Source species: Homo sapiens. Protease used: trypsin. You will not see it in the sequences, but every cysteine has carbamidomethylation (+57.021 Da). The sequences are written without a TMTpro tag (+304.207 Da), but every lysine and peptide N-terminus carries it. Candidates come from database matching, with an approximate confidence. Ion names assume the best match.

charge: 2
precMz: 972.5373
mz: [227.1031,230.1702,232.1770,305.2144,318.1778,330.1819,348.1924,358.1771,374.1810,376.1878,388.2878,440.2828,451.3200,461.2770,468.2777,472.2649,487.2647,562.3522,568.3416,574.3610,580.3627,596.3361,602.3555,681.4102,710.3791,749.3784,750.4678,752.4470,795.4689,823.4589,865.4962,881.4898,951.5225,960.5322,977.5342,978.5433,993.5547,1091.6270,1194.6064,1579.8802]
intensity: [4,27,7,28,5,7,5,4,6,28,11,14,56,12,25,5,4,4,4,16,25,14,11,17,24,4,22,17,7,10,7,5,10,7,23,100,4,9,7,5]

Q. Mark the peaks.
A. y1 +K (451.3200); y2 +E (580.3627); y4 +GL (750.4678); y5 +D (865.4962); y6 +Q (993.5547); b1 +Y (468.2777); b2 +Q (596.3361); b3 +N (710.3791); b4 +L (823.4589); b5 +Q (951.5225); b7 +QD (1194.6064); y2-H2O (562.3522); a1 (440.2828); a2 (568.3416); a4 (795.4689); intact tag (305.2144)

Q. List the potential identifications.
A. {"YQNLQQDGLEK": "confident"}

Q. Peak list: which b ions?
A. b1, b2, b3, b4, b5 and b7.

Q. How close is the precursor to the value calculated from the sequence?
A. Compared with the calculated m/z (972.5377), the error amounts to -0.5 ppm.

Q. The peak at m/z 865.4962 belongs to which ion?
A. mz=865.4962; ion=y5; description=the last 5 residues (DGLEK), charge 1+

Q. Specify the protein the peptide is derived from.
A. Carboxypeptidase Q (CPQ, Q9Y646), residues 92 to 102.